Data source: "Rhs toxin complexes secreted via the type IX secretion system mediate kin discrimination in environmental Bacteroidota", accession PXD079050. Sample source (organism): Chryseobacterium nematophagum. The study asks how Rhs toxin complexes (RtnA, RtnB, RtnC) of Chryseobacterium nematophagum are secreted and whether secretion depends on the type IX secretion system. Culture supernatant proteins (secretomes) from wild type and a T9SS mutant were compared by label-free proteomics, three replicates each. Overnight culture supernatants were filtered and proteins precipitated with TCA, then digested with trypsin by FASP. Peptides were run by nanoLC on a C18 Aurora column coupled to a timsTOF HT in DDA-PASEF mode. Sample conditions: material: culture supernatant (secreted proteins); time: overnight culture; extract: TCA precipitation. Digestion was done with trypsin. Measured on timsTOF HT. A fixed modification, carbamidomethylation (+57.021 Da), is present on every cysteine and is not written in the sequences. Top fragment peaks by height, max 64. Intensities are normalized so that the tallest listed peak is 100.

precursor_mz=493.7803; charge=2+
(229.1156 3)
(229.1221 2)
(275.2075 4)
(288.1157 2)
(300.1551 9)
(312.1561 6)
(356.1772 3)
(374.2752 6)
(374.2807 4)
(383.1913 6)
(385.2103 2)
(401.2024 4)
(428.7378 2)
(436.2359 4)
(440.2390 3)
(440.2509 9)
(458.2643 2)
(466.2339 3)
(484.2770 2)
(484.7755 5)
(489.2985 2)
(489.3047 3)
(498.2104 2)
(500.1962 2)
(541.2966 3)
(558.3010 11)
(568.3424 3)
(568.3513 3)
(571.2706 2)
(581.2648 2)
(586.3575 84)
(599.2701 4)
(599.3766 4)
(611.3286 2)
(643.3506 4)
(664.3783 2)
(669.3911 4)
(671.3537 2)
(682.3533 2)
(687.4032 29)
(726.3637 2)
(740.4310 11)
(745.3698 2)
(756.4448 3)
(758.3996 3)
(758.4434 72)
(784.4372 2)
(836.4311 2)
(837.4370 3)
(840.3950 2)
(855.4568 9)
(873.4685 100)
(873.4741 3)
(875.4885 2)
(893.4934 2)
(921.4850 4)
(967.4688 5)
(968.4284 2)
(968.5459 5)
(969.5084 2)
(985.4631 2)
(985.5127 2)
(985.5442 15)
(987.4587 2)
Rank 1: IDATPDVKK
P(correct): 0.99
Molecular formula: C43H75N11O15 | Error: +1.7 ppm | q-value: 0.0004 | Protein match: OmpH family outer membrane protein (D1631_04805, A0A3M7LE65) | Order not shown by the fragments: none
What each peak is: b2 229.1156, y2 275.2075, b3 300.1551, int(PDV) 312.1561, y3 374.2752, b4-H2O 383.1913, b4 401.2024, int(PDVK) 440.2509, precursor-H2O++ 484.7755, y4 489.3047, y5-H2O 568.3424, y5 586.3575, y6-H2O 669.3911, y6 687.4032, y7-H2O 740.4310, y7 758.4434, y8-H2O 855.4568, y8 873.4685